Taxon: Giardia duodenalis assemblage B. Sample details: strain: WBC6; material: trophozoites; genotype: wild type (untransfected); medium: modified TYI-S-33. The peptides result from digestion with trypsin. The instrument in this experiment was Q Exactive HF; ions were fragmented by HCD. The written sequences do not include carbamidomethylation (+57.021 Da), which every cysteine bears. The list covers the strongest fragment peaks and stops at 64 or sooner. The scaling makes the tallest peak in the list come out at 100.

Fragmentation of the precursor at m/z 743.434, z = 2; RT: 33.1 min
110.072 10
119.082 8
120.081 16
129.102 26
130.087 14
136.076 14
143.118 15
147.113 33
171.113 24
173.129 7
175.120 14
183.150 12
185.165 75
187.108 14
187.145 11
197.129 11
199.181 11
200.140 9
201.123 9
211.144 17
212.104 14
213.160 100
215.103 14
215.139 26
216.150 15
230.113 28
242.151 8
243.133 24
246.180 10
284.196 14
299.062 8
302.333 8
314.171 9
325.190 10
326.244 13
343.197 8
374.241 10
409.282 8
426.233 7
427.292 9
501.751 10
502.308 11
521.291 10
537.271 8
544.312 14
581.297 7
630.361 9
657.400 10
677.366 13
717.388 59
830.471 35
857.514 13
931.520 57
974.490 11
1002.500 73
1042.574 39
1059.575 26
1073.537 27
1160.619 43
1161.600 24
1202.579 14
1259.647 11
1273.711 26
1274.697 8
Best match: LVLTQTLSQQQVK - 0.99
Modifications: none | Formula: C65H116N18O21 | Calculated monoisotopic mass: 1484.8562 Da | Explained intensity: 55% | Bond coverage: 10 of 12 | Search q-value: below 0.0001 | Neutral mass: 1484.853 Da | Order not fixed by the main ion series: L1-V2
Fragment assignments: 213.160 is b2 | 185.165 is a2 | 717.388 is y6 | 931.520 is y8 | 1160.619 is y10 | 830.471 is y7 | 147.113 is y1 | 230.113 is internal-TQ | 1059.575 is y9 | 129.102 is y1-H2O | 215.139 is internal-LT | 1273.711 is y11 | 130.087 is y1-NH3 | 212.104 is internal-TQ-H2O | 326.244 is b3 | 197.129 is internal-LT-H2O | 187.145 is internal-LT-CO | 521.291 is y9-H2O^2 | 246.180 is y2 | 325.190 is internal-LTQ-H2O | 374.241 is y3 | 630.361 is y5 | 201.123 is internal-LS | 427.292 is b4 | 409.282 is b4-H2O | 343.197 is internal-LTQ | 173.129 is internal-LS-CO